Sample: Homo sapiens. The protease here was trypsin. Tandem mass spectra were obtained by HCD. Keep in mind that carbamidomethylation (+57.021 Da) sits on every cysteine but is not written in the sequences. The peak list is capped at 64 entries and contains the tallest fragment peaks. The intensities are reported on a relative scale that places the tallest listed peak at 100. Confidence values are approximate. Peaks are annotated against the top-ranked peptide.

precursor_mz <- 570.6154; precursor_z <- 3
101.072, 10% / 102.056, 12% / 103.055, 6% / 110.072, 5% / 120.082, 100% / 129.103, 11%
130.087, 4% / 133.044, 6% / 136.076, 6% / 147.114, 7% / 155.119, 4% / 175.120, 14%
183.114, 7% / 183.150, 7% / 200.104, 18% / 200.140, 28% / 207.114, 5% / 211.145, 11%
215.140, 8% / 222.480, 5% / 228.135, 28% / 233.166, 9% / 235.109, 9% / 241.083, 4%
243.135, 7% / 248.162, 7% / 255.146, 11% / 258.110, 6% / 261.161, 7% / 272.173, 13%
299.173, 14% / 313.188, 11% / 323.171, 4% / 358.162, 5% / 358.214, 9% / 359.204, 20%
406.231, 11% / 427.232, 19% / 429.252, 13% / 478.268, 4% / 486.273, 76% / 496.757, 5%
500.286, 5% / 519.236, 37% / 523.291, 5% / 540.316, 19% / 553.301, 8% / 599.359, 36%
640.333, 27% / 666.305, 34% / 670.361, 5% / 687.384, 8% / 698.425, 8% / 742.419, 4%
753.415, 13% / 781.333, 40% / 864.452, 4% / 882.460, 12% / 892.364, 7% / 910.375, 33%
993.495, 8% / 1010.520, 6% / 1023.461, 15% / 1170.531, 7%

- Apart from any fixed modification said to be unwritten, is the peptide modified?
  No modifications to list.

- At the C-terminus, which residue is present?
  It is arginine (R).

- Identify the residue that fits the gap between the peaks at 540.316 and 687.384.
  A gap of 147.068 fits phenylalanine (F), residue mass 147.068.

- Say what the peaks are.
  imm Q = 101.072, imm E = 102.056, imm F = 120.082, imm C(cam) = 133.044, y_1 = 175.120, internal AQ = 200.104, a_2 = 200.140, internal LE-CO = 215.140, b_2 = 228.135, internal IF-CO = 233.166, internal LE = 243.135, y_2-NH3 = 255.146, internal IF = 261.161, y_2 = 272.173, b_3 = 299.173, internal LAQ = 313.188, internal LED = 358.162, y_3 = 359.204, b_4 = 427.232, y_4 = 519.236, b_5-NH3 = 523.291, b_5 = 540.316, y_5 = 666.305, b_6-NH3 = 670.361, b_6 = 687.384, y_6 = 781.333, y_7-H2O = 892.364, y_7 = 910.375, y_8 = 1023.461, y_9 = 1170.531

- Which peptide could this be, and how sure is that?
  NLAQIFLEDFCSPR
Estimated probability: 99%
Next best: none found